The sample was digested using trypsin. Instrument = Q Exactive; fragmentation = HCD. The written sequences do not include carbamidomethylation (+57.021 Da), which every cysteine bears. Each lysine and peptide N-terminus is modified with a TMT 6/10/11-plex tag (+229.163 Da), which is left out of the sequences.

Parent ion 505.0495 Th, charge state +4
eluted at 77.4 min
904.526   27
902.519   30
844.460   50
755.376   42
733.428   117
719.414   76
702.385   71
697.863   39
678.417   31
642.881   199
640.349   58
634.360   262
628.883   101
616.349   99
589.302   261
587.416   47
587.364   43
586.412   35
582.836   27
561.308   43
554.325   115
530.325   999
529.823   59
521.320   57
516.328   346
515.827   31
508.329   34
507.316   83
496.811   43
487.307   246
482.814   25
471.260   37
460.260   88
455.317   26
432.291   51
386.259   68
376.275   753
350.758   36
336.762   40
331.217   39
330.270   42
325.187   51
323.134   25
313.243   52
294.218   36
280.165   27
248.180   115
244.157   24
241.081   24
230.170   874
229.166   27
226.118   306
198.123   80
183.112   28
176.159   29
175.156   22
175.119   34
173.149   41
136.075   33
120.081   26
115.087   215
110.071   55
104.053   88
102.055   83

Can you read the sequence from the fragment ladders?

For precursor m/z 505.0495 and charge 4+: neutral mass 2016.169 Da.

y ladder as read from the C-terminus, with water plus a proton (19.018) as the base:
y1 376.275: +357.257 = K(+229.16)
y3 634.360: +258.085 = tentatively E + E
y4 733.428: +99.068 = V
MH+ - last y ion: 1283.75 = an open gap

For the b series, read from the N-terminus and start from a proton (1.007):
b1 331.217: +330.210 = T with the terminal +229.16
b2 460.260: +129.043 = E
b3 589.302: +129.042 = E
b4 702.385: +113.083 = L/I

The complement of y 733.428 lies 582.37 from b 702.385: an open gap

That gives TEEL[gap 582.37]V[gap 258.085]K; these steps do not settle the rest. Mass does not tell L from I, so L stands for either.

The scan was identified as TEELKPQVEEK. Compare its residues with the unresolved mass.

K(tmt)PQ accounts for the 582.37 gap (calc. 582.369).
EE accounts for the 258.085 gap (calc. 258.085).
The peptide's calculated mass is 2016.171 Da.

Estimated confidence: 0.99
Peak identities: imm E (102.06) | int(PQ-CO) (198.12) | int(PQ) (226.12) | tag ion (230.17) | y2-H2O²⁺ (244.16) | int(PQV) (325.19) | b1 (331.22) | y1 (376.28) | int(KP) (455.32) | b2 (460.26) | y6-NH3²⁺ (471.26) | y2-H2O (487.31) | b5-H2O²⁺ (521.32) | b5²⁺ (530.33) | a3 (561.31) | b3 (589.30) | y3-H2O (616.35) | y3 (634.36) | b7²⁺ (642.88) | b4 (702.39) | y4 (733.43) | y5-NH3 (844.46)